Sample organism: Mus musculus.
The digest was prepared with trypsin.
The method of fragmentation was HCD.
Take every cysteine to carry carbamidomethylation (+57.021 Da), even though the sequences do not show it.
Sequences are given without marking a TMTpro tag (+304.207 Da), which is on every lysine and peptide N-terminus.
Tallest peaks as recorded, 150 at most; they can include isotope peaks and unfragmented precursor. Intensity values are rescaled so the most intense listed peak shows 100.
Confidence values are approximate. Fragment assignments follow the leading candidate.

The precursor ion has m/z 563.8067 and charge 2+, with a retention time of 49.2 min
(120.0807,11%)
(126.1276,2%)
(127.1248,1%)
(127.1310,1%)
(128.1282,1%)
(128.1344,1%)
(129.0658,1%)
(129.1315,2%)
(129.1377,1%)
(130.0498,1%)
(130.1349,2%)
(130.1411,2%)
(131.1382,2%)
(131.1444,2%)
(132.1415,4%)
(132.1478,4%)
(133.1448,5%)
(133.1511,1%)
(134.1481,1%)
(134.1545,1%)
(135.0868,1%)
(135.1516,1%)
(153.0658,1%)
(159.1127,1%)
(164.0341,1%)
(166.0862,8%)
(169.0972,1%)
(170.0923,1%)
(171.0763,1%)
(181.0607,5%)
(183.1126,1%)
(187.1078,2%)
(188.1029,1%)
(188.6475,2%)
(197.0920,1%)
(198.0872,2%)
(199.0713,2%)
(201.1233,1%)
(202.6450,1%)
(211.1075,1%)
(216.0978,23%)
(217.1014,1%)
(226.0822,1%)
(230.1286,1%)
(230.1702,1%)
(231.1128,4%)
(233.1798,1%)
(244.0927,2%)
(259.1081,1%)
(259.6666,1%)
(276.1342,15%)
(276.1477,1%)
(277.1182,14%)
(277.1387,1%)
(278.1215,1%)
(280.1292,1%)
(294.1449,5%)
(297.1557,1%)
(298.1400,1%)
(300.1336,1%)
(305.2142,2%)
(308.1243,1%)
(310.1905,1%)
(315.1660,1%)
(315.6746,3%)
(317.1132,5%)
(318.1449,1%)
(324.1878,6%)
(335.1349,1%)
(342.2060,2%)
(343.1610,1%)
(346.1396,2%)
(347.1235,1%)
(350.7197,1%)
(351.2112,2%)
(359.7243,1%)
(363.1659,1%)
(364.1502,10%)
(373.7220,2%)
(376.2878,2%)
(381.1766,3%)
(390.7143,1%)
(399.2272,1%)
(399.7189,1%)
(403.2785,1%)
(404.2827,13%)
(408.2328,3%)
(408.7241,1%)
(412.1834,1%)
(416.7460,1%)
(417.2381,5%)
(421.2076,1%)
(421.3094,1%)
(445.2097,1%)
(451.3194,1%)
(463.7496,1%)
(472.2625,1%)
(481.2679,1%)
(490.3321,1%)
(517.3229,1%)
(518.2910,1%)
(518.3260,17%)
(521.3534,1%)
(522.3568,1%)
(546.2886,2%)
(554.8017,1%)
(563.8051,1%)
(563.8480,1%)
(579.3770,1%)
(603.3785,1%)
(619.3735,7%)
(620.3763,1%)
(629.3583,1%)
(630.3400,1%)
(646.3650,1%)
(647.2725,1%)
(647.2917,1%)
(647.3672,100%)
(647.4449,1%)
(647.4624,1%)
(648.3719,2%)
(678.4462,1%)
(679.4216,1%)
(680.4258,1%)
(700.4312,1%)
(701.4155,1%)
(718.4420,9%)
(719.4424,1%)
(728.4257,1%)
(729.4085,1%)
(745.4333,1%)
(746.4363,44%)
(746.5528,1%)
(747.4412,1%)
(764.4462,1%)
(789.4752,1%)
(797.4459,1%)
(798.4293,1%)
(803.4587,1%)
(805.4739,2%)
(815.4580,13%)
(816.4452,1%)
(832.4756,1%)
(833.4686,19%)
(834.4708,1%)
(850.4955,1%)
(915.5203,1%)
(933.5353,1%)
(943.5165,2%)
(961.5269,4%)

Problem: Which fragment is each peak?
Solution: 166.0862 is y1 +F, 294.1449 is y2 +Q, 381.1766 is y3 +S, 404.2827 is b1 +V, 518.3260 is b2 +N, 647.3672 is b3 +E, 746.4363 is b4 +V, 833.4686 is b5 +S, 961.5269 is b6 +Q, 276.1342 is y2-H2O, 277.1182 is y2-NH3, 363.1659 is y3-H2O, 364.1502 is y3-NH3, 629.3583 is b3-H2O, 630.3400 is b3-NH3, 728.4257 is b4-H2O, 729.4085 is b4-NH3, 815.4580 is b5-H2O, 816.4452 is b5-NH3, 943.5165 is b6-H2O, 376.2878 is a1, 490.3321 is a2, 619.3735 is a3, 718.4420 is a4, 805.4739 is a5, 933.5353 is a6, 554.8017 is parent-H2O++, 563.8051 is parent++, 159.1127 is VS-CO internal, 169.0972 is VS-H2O internal, 187.1078 is VS internal, 188.1029 is SQ-CO internal, 198.0872 is SQ-H2O internal, 216.0978 is SQ internal, 226.0822 is NE-H2O internal, 244.0927 is NE internal, 297.1557 is VSQ-H2O internal, 315.1660 is VSQ internal, 343.1610 is NEV internal, 120.0807 is F immonium, 305.2142 is tag ion, 126.1276 is reporter ion, 127.1248 is reporter ion, 127.1310 is reporter ion, 128.1282 is reporter ion, 128.1344 is reporter ion, 129.1315 is reporter ion, 129.1377 is reporter ion, 130.1349 is reporter ion, 130.1411 is reporter ion, 131.1382 is reporter ion, 131.1444 is reporter ion, 132.1415 is reporter ion, 132.1478 is reporter ion, 133.1448 is reporter ion, 133.1511 is reporter ion, 134.1481 is reporter ion, 134.1545 is reporter ion, 135.1516 is reporter ion, 217.1014 is SQ internal isotope, 277.1387 is y2-H2O isotope, 278.1215 is y2-NH3 isotope, 620.3763 is a3 isotope, 648.3719 is b3 isotope, 719.4424 is a4 isotope, 747.4412 is b4 isotope, 834.4708 is b5 isotope

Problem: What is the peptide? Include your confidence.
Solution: VNEVSQF
Confidence: confident, 99%

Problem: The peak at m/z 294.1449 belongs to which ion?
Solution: At m/z 294.1449 the ion is y2, which denotes the last 2 residues (QF), charge 1+.

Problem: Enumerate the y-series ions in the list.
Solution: y1, y2 and y3.

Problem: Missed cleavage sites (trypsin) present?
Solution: Count: 0.

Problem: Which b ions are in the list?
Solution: b1, b2, b3, b4, b5 and b6.